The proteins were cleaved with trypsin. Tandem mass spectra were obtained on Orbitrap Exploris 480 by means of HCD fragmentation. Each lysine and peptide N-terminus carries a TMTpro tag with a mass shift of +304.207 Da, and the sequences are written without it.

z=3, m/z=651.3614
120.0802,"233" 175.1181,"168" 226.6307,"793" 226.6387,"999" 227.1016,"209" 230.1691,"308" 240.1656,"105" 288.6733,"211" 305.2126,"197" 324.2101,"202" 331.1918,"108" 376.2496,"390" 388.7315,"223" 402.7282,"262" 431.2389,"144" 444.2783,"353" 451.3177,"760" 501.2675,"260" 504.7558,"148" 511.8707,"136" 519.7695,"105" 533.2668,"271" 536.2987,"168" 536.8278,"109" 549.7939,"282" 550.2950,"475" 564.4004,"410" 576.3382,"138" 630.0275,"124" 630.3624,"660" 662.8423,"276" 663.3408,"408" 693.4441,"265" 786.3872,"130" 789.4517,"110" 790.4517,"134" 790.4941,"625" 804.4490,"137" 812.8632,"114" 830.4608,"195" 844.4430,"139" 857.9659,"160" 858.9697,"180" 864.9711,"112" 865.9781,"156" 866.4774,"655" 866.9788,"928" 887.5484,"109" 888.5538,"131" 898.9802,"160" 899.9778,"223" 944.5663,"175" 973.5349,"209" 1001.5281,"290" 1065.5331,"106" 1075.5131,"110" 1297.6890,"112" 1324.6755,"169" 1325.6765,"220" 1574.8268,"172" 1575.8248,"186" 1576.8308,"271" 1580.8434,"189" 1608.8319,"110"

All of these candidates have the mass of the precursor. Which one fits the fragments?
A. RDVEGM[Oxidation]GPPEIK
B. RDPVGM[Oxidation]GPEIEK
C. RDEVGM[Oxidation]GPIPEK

Answer: A (RDVEGM[Oxidation]GPPEIK). Matches among the b and y ions: 15 for A, 4 for B and 13 for C.

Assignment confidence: 0.99
Annotation: y1 (451.3177); y2 (564.4004); y3 (693.4441); y4 (790.4941); y5 (887.5484); y5++ (444.2783); y6 (944.5663); b2 (576.3382); b2++ (288.6733); b4 (804.4490); b4++ (402.7282); b5++ (431.2389); b6++ (504.7558); b7 (1065.5331); b7++ (533.2668); b5-NH3 (844.4430); b7-CH4SO (1001.5281); b10-CH4SO (1324.6755); p-CH4SO+++ (630.0275); intact tag (305.2126); b10-CH4SO M+1 (1325.6765)